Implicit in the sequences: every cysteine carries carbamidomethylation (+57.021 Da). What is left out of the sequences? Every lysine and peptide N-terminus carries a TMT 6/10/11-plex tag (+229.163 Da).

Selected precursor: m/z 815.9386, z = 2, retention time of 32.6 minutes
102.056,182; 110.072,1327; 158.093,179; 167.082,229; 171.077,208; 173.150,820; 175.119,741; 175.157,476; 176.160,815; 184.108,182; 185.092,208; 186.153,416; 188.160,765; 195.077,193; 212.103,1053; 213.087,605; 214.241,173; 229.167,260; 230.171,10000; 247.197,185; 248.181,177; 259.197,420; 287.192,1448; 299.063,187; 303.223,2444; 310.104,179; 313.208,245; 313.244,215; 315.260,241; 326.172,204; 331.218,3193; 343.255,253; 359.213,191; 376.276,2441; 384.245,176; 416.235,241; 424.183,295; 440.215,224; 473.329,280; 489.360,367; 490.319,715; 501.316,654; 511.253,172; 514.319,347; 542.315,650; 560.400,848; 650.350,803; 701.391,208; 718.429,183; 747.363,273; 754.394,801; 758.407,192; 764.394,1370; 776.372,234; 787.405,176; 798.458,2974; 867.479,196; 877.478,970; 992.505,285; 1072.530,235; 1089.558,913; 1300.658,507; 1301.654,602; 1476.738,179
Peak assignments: y1 = 376.28 | y2 = 490.32 | y3 = 650.35 | y4 = 764.39 | y5 = 877.48 | y6 = 992.51 | y7 = 1089.56 | y9 = 1300.66 | b1 = 331.22 | b3 = 542.32 | b5 = 754.39 | b6 = 867.48 | y4-NH3 = 747.36 | y7-NH3 = 1072.53 | a1 = 303.22 | a3 = 514.32 | internal PDI = 326.17 | internal PNPD = 424.18 | internal NPDI = 440.22 | intact tag = 230.17 | y9 isotope = 1301.65
Best hit: TPNPDINCNK
Chance of being right: 99%
Modified residues: only the fixed ones | Mass error: +4.7 ppm | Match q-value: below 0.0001 | Protein's organism: Mus musculus | Observed mass: 1629.863 Da | Order taken from the database: P2-N3

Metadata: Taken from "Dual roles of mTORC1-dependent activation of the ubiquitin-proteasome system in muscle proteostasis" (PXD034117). Sample: Mus musculus. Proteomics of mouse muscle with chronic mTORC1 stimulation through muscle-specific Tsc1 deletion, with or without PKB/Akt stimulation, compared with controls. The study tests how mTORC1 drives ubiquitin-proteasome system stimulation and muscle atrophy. The sample: material: skeletal muscle. Digested with trypsin. For these measurements the instrument was Q Exactive HF.